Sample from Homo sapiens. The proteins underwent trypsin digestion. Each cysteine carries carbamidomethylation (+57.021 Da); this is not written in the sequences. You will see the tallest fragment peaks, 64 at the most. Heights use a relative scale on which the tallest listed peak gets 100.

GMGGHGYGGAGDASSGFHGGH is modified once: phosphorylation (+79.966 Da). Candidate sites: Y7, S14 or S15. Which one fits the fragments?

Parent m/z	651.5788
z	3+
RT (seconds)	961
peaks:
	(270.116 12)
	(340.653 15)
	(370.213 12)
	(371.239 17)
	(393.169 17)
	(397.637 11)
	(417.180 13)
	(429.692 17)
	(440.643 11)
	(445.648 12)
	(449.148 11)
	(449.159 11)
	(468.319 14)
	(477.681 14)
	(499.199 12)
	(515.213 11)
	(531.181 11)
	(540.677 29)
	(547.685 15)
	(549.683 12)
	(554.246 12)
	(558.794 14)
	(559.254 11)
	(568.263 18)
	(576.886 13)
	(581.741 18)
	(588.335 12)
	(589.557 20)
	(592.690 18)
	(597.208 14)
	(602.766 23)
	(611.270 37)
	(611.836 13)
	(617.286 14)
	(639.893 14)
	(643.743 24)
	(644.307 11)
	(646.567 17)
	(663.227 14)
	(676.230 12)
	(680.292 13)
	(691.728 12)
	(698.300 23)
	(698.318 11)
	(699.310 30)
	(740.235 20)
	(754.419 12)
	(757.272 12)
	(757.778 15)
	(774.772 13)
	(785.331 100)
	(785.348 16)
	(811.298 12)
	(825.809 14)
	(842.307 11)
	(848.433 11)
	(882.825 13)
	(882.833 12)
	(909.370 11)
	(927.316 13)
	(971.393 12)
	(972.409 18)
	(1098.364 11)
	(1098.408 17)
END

Site assignment: Y7 (GMGGHGY[Phospho]GGAGDASSGFHGGH). The ion evidence from y8++ at 393.169, b7 at 740.235 and y8 at 785.331 matches a modified Y7 and not a modification on S14. The ions y7 at 698.300, b7 at 740.235 and y8 at 785.331 fit Y7 and not S15.

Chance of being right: 0.99
Peak labels: y3 270.116, y7-H2O++ 340.653, y8++ 393.169, y5 554.246, y6 611.270, y7-H2O 680.292, y7 698.300, b7 740.235, y16++ 757.272, y16++ M+1 757.778, y8 785.331, y17++ 825.809, b18++ 842.307, y19++ 882.833, y10 971.393